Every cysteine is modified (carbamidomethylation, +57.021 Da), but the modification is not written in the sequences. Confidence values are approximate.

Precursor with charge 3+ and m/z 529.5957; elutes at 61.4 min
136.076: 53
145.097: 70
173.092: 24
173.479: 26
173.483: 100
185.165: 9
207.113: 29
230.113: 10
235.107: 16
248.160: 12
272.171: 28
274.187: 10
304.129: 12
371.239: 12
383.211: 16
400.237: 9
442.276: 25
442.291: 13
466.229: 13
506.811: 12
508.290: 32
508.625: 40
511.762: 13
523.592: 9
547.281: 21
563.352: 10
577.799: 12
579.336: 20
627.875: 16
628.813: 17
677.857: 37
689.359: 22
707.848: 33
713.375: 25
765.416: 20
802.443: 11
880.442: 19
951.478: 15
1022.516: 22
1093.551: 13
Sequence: TAGTYAAADWHAVPR, 99%
Mods: none | Calculated monoisotopic mass: 1585.7637 Da | Mass error: +1.0 ppm | Share of listed intensity explained: 53% | Order taken from the database: T1-A2, P14-R15
Peak labels:
136.076: 53 "Y immonium"
145.097: 70 "a2"
173.092: 24 "b2"
173.479: 26 "n/a"
173.483: 100 "n/a"
185.165: 9 "n/a"
207.113: 29 "YA-CO internal"
230.113: 10 "b3"
235.107: 16 "YA internal"
248.160: 12 "n/a"
272.171: 28 "y2"
274.187: 10 "n/a"
304.129: 12 "n/a"
371.239: 12 "y3"
383.211: 16 "y6++"
400.237: 9 "n/a"
442.276: 25 "y4"
442.291: 13 "n/a"
466.229: 13 "n/a"
506.811: 12 "n/a"
508.290: 32 "n/a"
508.625: 40 "n/a"
511.762: 13 "y9++"
523.592: 9 "p-H2O+++"
547.281: 21 "y10++"
563.352: 10 "n/a"
577.799: 12 "n/a"
579.336: 20 "y5"
627.875: 16 "n/a"
628.813: 17 "y11++"
677.857: 37 "n/a"
689.359: 22 "n/a"
707.848: 33 "y13++"
713.375: 25 "n/a"
765.416: 20 "y6"
802.443: 11 "n/a"
880.442: 19 "y7"
951.478: 15 "y8"
1022.516: 22 "y9"
1093.551: 13 "y10"

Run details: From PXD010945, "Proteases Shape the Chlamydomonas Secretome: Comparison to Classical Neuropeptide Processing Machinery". The sample originates from Chlamydomonas reinhardtii. Sample details: material: soluble secretome of mating gametes; extract: SDS-PAGE gel slice, tryptic digest. Proteins were digested with trypsin. MS/MS on Orbitrap Fusion, fragmentation by HCD.